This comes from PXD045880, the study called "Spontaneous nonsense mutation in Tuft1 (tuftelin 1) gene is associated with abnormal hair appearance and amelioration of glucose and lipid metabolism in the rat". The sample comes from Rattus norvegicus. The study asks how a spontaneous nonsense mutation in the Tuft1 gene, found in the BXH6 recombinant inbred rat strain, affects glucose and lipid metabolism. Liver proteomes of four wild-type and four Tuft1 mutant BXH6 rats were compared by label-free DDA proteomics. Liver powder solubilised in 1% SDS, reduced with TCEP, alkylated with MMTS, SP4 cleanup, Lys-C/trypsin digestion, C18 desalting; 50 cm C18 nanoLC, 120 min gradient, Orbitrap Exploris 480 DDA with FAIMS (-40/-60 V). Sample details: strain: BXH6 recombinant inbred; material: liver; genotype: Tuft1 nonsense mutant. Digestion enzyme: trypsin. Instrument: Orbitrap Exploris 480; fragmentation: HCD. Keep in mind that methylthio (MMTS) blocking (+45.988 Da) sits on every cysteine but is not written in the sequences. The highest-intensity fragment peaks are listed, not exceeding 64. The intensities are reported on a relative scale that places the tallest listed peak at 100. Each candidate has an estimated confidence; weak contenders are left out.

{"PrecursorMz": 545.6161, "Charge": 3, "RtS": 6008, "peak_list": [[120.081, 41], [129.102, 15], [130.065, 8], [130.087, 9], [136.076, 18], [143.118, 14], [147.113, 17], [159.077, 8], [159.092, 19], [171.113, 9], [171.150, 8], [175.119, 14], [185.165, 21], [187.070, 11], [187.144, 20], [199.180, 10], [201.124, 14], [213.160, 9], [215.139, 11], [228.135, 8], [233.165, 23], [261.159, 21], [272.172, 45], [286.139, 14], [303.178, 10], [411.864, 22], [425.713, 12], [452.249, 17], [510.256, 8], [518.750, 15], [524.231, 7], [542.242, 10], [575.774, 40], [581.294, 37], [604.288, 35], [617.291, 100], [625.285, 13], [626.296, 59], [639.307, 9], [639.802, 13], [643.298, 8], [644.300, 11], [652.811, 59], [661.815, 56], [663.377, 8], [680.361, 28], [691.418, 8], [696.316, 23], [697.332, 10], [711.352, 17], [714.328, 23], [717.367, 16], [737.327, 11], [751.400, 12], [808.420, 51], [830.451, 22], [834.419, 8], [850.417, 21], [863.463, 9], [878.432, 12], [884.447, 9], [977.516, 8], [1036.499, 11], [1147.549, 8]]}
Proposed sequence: DPTEVTAIGAVEASFK [secure]
PTMs: none | Molecular formula: C72H115N17O26 | Theoretical neutral mass: 1633.8199 Da | Protein's organism: Rattus norvegicus | Measured neutral mass: 1633.826 Da | Residues whose order the peaks leave open: D1-V5, A13-F15
Peak labels: 120.081 [immonium F], 129.102 [y1-H2O], 130.087 [y1-NH3], 147.113 [y1], 228.135 [int. GAV], 286.139 [a3], 452.249 [y4], 524.231 [b5-H2O], 542.242 [b5], 581.294 [y5], 625.285 [b6-H2O], 643.298 [b6], 680.361 [y6], 696.316 [b7-H2O], 714.328 [b7], 751.400 [y7], 808.420 [y8], 884.447 [b9]